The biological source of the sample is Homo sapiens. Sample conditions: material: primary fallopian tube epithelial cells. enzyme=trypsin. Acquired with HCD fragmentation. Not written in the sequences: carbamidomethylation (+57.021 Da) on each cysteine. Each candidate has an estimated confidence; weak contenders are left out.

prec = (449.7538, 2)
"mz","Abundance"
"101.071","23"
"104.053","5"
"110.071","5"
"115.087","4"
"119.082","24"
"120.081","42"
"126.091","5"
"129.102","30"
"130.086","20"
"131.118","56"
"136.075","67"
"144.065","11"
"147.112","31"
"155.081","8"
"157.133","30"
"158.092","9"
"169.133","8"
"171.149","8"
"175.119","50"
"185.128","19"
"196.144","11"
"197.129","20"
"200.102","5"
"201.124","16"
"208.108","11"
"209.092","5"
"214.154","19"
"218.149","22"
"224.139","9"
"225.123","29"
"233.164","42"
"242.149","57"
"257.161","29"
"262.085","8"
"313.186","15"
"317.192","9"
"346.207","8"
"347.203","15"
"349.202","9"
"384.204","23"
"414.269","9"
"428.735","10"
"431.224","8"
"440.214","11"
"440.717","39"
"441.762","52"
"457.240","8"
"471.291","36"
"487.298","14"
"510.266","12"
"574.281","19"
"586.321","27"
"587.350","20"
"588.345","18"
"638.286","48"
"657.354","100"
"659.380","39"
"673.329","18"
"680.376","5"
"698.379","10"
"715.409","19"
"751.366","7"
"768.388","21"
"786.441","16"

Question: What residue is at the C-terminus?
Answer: Lysine (K).

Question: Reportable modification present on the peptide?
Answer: Yes. The peptide carries the following: deamidation on N4.

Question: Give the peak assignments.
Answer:
y(7) 657.354
b(2) 242.149
y(5) 471.291
y(1) 147.112
y(1)-H2O 129.102
b(2)-NH3 225.123
y(6) 586.321
immonium Q 101.071
y(2) 218.149
y(8)-NH3 768.388
y(1)-NH3 130.086
a(2) 214.154
y(2)-NH3 201.124
b(3) 313.186
y(4) 414.269
b(2)-H2O 224.139

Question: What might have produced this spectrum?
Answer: LQAN(deam)GPVAK (almost certain, 99%)

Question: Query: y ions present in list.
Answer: y1, y2, y4, y5, y6 and y7.

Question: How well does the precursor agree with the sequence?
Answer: Computed m/z 449.7533, giving +1.2 ppm error.